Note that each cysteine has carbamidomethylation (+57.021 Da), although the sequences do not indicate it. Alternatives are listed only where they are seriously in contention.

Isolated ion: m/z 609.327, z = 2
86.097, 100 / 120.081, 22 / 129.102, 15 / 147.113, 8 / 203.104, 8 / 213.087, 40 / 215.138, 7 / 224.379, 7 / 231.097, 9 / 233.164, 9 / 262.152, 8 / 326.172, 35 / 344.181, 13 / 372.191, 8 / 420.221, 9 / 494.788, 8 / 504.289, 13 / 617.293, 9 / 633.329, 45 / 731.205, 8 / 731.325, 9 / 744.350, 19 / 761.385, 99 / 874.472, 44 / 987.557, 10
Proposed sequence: ETLLQEK[GG]SR (99%)
Modified residues: a diglycine remnant of ubiquitin on K7; Molecular formula: C50H88N16O19; Calculated mass: 1216.6412 Da; Matched intensity: 78%; Cleavages seen: 6 of 8; From protein: Bromodomain adjacent to zinc finger domain protein 1A (Baz1a, O88379); Protein positions: 922-930; Precursor neutral mass: 1216.639 Da; Stretches of unproven order: E1-T2, S8-R9
Peak annotations:
y2: 262.152
y3: 504.289
y4: 633.329
y5: 761.385
y6: 874.472
y7: 987.557
b2: 231.097
b3: 344.181
y5-H2O++: 372.191
b2-H2O: 213.087
b3-H2O: 326.172
a2: 203.104
int TL: 215.138
immonium L/I: 86.097

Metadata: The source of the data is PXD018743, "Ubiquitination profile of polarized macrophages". Derived from Mus musculus. The study profiles protein ubiquitination in mouse macrophages polarized by different stimuli. Macrophages treated with PBS (control), LPS (pro-inflammatory) or IL-4 (alternative stimulation) were subjected to ubiquitin-remnant (K-ε-GG) peptide enrichment and label-free LC-MS/MS, one run per condition. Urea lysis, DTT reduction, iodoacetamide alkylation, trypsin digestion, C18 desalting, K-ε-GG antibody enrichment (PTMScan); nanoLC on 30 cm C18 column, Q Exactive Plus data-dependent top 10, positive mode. Peptides were produced with trypsin as the protease. Fragment ions were generated by HCD.